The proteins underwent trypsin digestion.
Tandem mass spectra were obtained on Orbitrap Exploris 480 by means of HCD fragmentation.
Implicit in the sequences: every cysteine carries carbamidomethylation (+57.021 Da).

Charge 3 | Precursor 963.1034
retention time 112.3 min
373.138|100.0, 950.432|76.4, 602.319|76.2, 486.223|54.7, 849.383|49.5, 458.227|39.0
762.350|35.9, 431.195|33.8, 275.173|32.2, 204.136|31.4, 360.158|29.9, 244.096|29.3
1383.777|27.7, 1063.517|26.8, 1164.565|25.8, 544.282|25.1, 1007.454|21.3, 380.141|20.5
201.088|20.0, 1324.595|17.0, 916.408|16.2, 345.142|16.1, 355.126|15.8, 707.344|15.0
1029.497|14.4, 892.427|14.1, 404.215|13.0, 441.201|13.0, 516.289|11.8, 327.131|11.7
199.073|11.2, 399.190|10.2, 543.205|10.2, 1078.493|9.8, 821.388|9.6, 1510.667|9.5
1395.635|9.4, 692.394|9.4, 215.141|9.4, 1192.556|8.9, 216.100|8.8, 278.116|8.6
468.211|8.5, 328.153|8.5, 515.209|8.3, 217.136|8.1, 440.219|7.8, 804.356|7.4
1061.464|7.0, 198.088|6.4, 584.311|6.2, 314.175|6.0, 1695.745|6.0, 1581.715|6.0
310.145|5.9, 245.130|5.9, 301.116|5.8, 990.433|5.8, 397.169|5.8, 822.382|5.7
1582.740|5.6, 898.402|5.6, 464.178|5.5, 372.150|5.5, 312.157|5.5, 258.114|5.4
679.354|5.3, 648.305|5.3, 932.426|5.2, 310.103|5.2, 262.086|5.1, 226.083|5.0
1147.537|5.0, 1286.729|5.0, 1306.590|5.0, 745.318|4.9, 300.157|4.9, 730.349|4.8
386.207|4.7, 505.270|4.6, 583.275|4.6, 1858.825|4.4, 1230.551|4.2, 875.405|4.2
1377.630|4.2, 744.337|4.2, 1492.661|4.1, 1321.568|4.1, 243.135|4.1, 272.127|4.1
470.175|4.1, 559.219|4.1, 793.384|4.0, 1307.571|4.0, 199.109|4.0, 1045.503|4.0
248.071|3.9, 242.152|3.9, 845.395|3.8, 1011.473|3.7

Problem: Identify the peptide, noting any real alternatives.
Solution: N[+0.9840]GAEIPFDALYNADACTLTSCPTEAGK [98%]

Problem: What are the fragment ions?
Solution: 199.109 internal PT, 201.088 internal AE, 204.136 y2, 215.141 internal TL, 216.100 a3, 217.136 internal PF-CO, 226.083 b3-H2O, 243.135 internal EI, 244.096 b3, 245.130 internal PF, 248.071 internal SC, 262.086 internal CT, 275.173 y3, 278.116 internal YN, 300.157 internal DAL, 301.116 internal NAD, 310.145 internal PTE-H2O, 314.175 internal AEI, 328.153 internal PTE, 345.142 a4, 355.126 b4-H2O, 360.158 internal PFD, 373.138 b4, 386.207 y4-H2O, 399.190 internal PTEA, 404.215 y4, 431.195 internal PFDA, 458.227 a5, 464.178 internal YNAD, 468.211 b5-H2O, 486.223 b5, 505.270 y5, 544.282 internal PFDAL, 583.275 b6, 584.311 y6-H2O, 602.319 y6, 707.344 internal PFDALY, 730.349 b7, 744.337 y7-H2O, 745.318 y7-NH3, 762.350 y7, 849.383 y8, 898.402 b9-H2O, 916.408 b9, 932.426 y9-H2O, 950.432 y9, 1029.497 b10, 1045.503 y10-H2O, 1063.517 y10, 1147.537 y11-NH3, 1164.565 y11, 1192.556 b11, 1307.571 y12-NH3, 1324.595 y12, 1377.630 b13, 1395.635 y13, 1492.661 b14, 1510.667 y14, 1695.745 y16

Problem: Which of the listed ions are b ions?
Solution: b3, b4, b5, b6, b7, b9, b10, b11, b13 and b14.

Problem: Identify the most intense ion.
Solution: Assignment for m/z 373.138: b4, i.e. the first 4 residues (NGAE), charge 1+.

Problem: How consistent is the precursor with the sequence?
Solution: Since the calculated m/z is 963.0969, the error works out to +6.8 ppm.

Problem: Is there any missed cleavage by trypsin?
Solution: No missed sites.